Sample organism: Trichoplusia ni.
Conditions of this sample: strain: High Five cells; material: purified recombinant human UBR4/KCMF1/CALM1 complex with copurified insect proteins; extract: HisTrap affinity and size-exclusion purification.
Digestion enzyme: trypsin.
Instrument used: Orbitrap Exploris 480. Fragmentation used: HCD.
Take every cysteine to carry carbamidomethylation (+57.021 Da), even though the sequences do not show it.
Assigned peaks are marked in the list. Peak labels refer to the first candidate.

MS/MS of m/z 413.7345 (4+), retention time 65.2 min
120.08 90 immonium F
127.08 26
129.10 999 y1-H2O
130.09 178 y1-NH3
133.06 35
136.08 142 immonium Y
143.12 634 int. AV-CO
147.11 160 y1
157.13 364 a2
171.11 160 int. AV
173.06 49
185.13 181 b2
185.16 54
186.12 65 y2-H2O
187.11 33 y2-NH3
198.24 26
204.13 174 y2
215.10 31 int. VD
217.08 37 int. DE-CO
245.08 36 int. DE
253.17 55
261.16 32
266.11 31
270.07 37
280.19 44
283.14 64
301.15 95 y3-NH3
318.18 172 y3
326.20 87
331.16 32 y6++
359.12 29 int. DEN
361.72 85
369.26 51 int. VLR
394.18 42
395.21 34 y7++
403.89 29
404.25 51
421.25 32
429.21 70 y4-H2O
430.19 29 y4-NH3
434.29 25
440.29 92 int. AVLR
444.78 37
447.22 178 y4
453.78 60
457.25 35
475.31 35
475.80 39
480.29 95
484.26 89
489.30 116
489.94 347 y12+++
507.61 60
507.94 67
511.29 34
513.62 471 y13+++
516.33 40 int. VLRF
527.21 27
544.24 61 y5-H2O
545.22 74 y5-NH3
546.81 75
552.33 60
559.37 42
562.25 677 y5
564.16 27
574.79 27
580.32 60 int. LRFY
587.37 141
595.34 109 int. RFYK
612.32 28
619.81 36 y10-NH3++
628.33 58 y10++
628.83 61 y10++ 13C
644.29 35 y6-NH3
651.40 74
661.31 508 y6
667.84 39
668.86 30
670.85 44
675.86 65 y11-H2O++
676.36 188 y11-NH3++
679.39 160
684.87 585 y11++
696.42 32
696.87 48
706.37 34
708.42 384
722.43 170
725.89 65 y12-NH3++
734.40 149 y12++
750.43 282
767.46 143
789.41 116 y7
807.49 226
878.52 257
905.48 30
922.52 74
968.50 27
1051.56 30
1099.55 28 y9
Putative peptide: LAVLRFYKVDENGK
Match probability: 99%
Modifications: none | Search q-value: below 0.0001 | Observed mass: 1650.909 Da